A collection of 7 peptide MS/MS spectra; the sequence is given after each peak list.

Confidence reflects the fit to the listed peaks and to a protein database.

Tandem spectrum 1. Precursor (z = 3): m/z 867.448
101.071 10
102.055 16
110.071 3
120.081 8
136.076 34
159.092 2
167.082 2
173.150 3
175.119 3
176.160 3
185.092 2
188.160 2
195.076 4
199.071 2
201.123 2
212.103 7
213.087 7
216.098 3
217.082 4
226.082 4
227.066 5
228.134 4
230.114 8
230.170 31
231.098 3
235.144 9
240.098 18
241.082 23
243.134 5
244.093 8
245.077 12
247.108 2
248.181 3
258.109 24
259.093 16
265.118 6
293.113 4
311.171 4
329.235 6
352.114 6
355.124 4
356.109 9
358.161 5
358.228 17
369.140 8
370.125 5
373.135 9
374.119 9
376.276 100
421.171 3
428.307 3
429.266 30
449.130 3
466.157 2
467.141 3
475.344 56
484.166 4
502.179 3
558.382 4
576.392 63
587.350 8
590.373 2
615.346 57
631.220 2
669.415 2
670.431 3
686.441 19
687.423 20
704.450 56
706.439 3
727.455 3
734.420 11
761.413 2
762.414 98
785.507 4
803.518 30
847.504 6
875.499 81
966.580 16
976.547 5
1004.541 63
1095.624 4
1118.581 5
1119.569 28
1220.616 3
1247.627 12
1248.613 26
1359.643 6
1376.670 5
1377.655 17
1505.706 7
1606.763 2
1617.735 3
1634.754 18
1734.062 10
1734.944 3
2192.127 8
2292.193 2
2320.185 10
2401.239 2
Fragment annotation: y1 +K[TMT6plex] 376.276, y2 +V 475.344, y3 +T 576.392, y4 +Q 704.450, y5 +V 803.518, y6 +Y 966.580, y7 +E 1095.624, b1 +[TMT6plex]-Q 358.228, b2 +A 429.266, b3 +W 615.346, b4 +F 762.414, b5 +I 875.499, b6 +E 1004.541, b7 +N[Deamidated] 1119.569, b8 +E 1248.613, b9 +E 1377.655, b10 +Q 1505.706, b11 +E 1634.754, y3-H2O 558.382, y4-H2O 686.441, y4-NH3 687.423, y5-H2O 785.507, b9-H2O 1359.643, b11-NH3 1617.735, a3 587.350, a4 734.420, a5 847.504, a6 976.547, a8 1220.616, a11 1606.763, internal TV 201.123, internal QT-H2O 212.103, internal EN[Deamidated]-CO 217.082, internal EN[Deamidated]-H2O 227.066, internal VQ 228.134, internal QT 230.114, internal EE-CO 231.098, internal EQ-H2O 240.098, internal EE-H2O 241.082, internal IE 243.134, internal EN[Deamidated] 245.077, internal EQ 258.109, internal EE 259.093, internal EY-CO 265.118, internal EY 293.113, internal EN[Deamidated]E-H2O 356.109, internal IEN[Deamidated] 358.161, internal EN[Deamidated]E 374.119, internal QEY 421.171, internal N[Deamidated]EEQ 502.179, imm. Q 101.071, imm. E 102.055, imm. F 120.081, imm. Y 136.076, imm. W 159.092, whole tag 230.170
Top candidate: [TMT6plex]-QAWFIEN[Deamidated]EEQEYVQTVK[TMT6plex] [probable, 90%]; alternatively [TMT6plex]-QAWFIENEEQ[Deamidated]EYVQTVK[TMT6plex] [unlikely, 5%]
Monoisotopic mass: 2599.3212 Da | From protein: Annexin A1 (ANXA1, P04083) | Order taken from the database: none

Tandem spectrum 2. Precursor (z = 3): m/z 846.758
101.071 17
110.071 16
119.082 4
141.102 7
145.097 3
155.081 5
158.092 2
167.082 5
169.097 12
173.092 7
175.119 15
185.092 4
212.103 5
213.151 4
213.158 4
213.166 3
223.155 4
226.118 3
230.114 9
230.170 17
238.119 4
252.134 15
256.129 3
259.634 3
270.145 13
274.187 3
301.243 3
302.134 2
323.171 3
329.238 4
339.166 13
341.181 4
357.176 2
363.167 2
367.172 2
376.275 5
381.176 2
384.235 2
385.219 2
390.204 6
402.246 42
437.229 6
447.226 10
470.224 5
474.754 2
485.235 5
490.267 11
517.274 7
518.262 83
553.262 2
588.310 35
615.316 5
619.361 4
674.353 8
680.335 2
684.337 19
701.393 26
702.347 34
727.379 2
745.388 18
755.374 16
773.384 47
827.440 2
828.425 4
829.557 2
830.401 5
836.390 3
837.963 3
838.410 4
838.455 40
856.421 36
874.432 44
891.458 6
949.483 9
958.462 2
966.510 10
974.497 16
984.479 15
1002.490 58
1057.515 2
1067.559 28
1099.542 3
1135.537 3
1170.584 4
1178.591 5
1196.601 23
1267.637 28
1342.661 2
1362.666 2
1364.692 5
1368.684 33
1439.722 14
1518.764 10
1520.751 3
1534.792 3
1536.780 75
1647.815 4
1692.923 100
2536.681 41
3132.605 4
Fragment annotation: y1 +R 175.119, y2 +V 274.187, y3 +Q 402.246, y4 +D 517.274, y5 +A 588.310, y6 +I 701.393, y7 +H 838.455, y8 +Q 966.510, y9 +T 1067.559, y10 +E 1196.601, y11 +A 1267.637, y12 +T 1368.684, y13 +A 1439.722, y14 +P 1536.780, b1 +[TMT6plex]-C[Carbamidomethyl] 390.204, b2 +G 447.226, b3 +A 518.262, b4 +P 615.316, b5 +S 702.347, b6 +A 773.384, b7 +T 874.432, b8 +Q 1002.490, b9 +P 1099.542, b10 +A 1170.584, b12 +TA 1342.661, y1-NH3 158.092, y3-H2O 384.235, y3-NH3 385.219, y8-NH3 949.483, y8-H2O^2+ 474.754, y10-H2O 1178.591, y14-H2O 1518.764, y15-NH3 1647.815, b5-H2O 684.337, b6-H2O 755.374, b7-H2O 856.421, b8-H2O 984.479, a3 490.267, a5 674.353, a6 745.388, a8 974.497, internal AP-CO 141.102, internal AT-CO 145.097, internal AT-H2O 155.081, internal PS-H2O 167.082, internal AP 169.097, internal AT 173.092, internal PS 185.092, internal TQ-H2O 212.103, internal QP 226.118, internal TQ 230.114, internal APS-H2O 238.119, internal PAT-H2O 252.134, internal APS 256.129, internal PAT 270.145, internal TAE 302.134, internal PATA 341.181, internal PSAT 357.176, internal TQH 367.172, internal PATAE 470.224, internal PSATQ 485.235, imm. Q 101.071, imm. H 110.071, whole tag 230.170
Top candidate: [TMT6plex]-C[Carbamidomethyl]GAPSATQPATAETQHIADQVR [confident, 99%]
Monoisotopic mass: 2537.2495 Da | From protein: Cystatin-B (CSTB, P04080) | Order taken from the database: none

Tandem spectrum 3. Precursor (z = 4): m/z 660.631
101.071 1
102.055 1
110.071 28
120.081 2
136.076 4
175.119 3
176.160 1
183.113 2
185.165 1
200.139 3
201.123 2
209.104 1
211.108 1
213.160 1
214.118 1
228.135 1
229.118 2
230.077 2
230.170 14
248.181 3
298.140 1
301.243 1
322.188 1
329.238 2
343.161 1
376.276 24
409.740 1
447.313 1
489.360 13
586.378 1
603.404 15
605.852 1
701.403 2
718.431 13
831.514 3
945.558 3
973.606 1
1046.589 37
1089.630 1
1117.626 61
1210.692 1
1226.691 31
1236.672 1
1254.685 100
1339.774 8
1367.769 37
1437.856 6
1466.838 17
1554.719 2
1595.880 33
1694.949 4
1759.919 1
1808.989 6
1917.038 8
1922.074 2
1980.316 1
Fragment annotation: y1 +K[TMT6plex] 376.276, y2 +I 489.360, y3 +N 603.404, y4 +N[Deamidated] 718.431, y5 +L 831.514, y6 +N 945.558, b5 1046.589, b6 +A 1117.626, b7 +H 1254.685, b8 +L 1367.769, b9 +V 1466.838, b10 +E 1595.880, b11 +V 1694.949, b12 +N 1808.989, b13 +L 1922.074, y3-NH3 586.378, y4-NH3 701.403, b7-H2O 1236.672, a6 1089.630, a7 1226.691, a8 1339.774, internal LV-CO 185.165, internal NL-CO 200.139, internal VE-CO 201.123, internal AH 209.104, internal VE-H2O 211.108, internal LV 213.160, internal VN 214.118, internal NL 228.135, internal VE 229.118, internal ND 230.077, internal AHL 322.188, internal EVN 343.161, imm. E 102.055, imm. H 110.071, whole tag 230.170
Top candidate: [TMT6plex]-TK[TMT6plex]ENDAHLVEVNLN[Deamidated]NIK[TMT6plex] [confident, 98%]
Monoisotopic mass: 2638.4899 Da | From protein: Tropomodulin-3 (TMOD3, Q9NYL9) | Order taken from the database: T1-D5

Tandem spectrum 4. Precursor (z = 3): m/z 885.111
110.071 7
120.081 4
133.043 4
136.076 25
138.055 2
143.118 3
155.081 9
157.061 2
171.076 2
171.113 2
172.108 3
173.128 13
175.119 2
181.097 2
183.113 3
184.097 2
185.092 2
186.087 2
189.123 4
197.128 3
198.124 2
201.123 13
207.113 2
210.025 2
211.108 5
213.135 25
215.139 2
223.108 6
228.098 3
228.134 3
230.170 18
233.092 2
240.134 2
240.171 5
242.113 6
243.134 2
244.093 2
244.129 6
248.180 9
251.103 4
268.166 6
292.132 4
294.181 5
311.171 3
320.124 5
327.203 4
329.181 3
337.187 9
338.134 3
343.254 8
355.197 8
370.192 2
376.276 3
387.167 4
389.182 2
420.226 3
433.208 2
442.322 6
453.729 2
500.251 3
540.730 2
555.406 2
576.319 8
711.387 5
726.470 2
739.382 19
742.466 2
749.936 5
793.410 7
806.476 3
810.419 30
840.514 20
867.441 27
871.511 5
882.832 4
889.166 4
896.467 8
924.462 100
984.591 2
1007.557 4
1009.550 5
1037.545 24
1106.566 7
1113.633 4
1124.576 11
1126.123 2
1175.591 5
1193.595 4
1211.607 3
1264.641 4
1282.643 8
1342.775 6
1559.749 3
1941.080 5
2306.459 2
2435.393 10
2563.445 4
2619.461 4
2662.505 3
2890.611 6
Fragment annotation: y2 +LG 189.123, y8 793.410, b4 576.319, b5 +Y 739.382, b6 +A 810.419, b7 +G 867.441, b8 +G 924.462, b9 +L 1037.545, b10 +S 1124.576, b11 +S 1211.607, b12 +A 1282.643, b15 +YGG 1559.749, y2-H2O 171.113, b10-H2O 1106.566, b11-H2O 1193.595, b12-H2O 1264.641, a5 711.387, a8 896.467, a9 1009.550, internal PG 155.081, internal LS-CO 173.128, internal LS-H2O 183.113, internal SP 185.092, internal AGG 186.087, internal LT-H2O 197.128, internal LS 201.123, internal LT 215.139, internal SY-CO 223.108, internal GGL 228.134, internal SY-H2O 233.092, internal SPG 242.113, internal SY 251.103, internal PGL 268.166, internal SYS-H2O 320.124, internal GGLT 329.181, internal SYS 338.134, internal SPGL 355.197, imm. Y 136.076, whole tag 230.170
Top candidate: [TMT6plex]-TTSGYAGGLSSAYGGLTSPGLSYSLG [probable, 90%]
Monoisotopic mass: 2652.3122 Da | From protein: Keratin, type II cytoskeletal 8 (KRT8, P05787) | Order taken from the database: T1-G4, Y13-G15, L16-S18, P19-S24, L25-G26

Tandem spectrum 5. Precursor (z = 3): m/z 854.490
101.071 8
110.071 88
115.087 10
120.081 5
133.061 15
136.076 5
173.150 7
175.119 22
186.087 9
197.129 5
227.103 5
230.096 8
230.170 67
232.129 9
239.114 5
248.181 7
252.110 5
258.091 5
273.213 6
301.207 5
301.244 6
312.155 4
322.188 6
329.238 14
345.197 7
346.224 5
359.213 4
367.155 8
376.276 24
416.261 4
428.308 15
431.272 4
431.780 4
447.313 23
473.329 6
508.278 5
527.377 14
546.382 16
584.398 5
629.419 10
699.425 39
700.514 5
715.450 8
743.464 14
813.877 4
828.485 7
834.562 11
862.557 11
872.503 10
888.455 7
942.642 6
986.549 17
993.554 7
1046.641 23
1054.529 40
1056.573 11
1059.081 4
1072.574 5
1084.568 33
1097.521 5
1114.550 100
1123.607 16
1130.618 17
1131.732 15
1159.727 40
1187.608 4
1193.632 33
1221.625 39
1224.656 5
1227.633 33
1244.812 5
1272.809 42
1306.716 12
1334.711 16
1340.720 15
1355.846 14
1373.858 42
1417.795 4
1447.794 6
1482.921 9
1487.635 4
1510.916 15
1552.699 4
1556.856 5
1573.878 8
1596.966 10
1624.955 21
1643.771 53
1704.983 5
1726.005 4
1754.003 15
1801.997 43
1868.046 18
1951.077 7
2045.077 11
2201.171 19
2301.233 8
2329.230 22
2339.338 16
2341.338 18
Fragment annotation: y1 +K[TMT6plex] 376.276, y2 +A 447.313, y3 +V 546.382, y8 1187.608, b1 +[TMT6plex]-A 301.207, b4 +GK[TMT6plex]F 862.557, b4^2+ 431.780, b6 +PS 1046.641, b7 +L 1159.727, b8 +L 1272.809, b9 +T 1373.858, b10 +H 1510.916, b11 +N 1624.955, b12 +E 1754.003, b13 +N 1868.046, y4-CH4SO 629.419, y5-CH4SO 743.464, y6-CH4SO 872.503, y7-CH4SO 986.549, y8-CH4SO 1123.607, y9-CH4SO 1224.656, b9-H2O 1355.846, b14-CH4SO 1951.077, a1 273.213, a4 834.562, a7 1131.732, a8 1244.812, a10 1482.921, a11 1596.966, a12 1726.005, imm. H 110.071, imm. F 120.081, whole tag 230.170
Top candidate: [TMT6plex]-AGK[TMT6plex]FPSLLTHNENM[Oxidation]VAK[TMT6plex] via the M+1 peak [confident, 99%]
Monoisotopic mass: 2559.4452 Da | From protein: Large ribosomal subunit protein uL1 (RPL10A, P62906) | Order taken from the database: G2-F4, P5-S6

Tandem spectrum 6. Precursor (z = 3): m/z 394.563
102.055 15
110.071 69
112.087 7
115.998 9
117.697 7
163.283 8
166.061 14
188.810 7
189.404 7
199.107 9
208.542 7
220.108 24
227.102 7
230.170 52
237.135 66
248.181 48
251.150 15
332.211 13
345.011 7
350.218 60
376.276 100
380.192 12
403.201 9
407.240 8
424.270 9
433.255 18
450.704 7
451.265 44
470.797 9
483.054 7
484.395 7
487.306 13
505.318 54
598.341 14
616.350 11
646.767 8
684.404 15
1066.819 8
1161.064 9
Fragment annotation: y1 +K[TMT6plex] 376.276, y2 +E 505.318, b2 +VH 237.135, b3 +L 350.218, b4 +T 451.265, y2-H2O 487.306, y3-H2O 616.350, b3-H2O 332.211, b4-H2O 433.255, internal TP 199.107, internal PE 227.102, internal HL 251.150, imm. E 102.055, imm. H 110.071, whole tag 230.170
Top candidate: VHLTPEEK[TMT6plex] [confident, 99%]
Monoisotopic mass: 1180.6655 Da | Order taken from the database: V1-H2, P5-E6

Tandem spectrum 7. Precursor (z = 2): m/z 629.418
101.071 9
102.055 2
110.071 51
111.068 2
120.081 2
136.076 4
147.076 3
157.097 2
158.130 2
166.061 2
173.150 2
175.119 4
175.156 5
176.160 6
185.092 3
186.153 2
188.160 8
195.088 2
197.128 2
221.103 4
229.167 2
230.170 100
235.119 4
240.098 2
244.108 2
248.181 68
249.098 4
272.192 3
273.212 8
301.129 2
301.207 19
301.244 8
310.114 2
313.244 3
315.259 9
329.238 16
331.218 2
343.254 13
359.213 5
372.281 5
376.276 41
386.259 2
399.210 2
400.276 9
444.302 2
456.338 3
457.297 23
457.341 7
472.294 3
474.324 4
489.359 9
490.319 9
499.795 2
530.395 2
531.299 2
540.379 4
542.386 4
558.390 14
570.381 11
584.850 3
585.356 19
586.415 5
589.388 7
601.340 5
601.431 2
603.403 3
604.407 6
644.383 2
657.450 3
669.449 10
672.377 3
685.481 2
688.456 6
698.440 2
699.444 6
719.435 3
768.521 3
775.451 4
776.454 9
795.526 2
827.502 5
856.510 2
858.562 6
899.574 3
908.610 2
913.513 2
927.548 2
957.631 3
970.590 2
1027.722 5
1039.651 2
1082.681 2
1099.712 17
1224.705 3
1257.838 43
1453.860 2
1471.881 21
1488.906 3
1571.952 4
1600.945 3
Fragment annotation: y1 +K[TMT6plex] 376.276, y2 +N 490.319, y3 +V 589.388, y4 +V 688.456, y6 +GI 858.562, y7 +V 957.631, b1 +[TMT6plex]-A 301.207, b2 +V 400.276, b3 +G 457.297, b4 +I 570.381, b5 +V 669.449, b6 +V 768.521, a1 273.212, a2 372.281, a4 542.386, precursor 1257.838, whole tag 230.170
Top candidate: [TMT6plex]-AVGIVVNK[TMT6plex] [confident, 99%]
Monoisotopic mass: 1256.8222 Da | From protein: Large ribosomal subunit protein eL21 (RPL21, P46778) | Order taken from the database: none

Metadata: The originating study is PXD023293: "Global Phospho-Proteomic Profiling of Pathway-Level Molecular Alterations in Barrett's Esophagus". The sample derives from Homo sapiens. Proteins were cut into peptides with trypsin. Spectra were acquired on Q Exactive HF-X. Processing: isotope clusters collapsed and converted to charge 1; other peaks left as measured.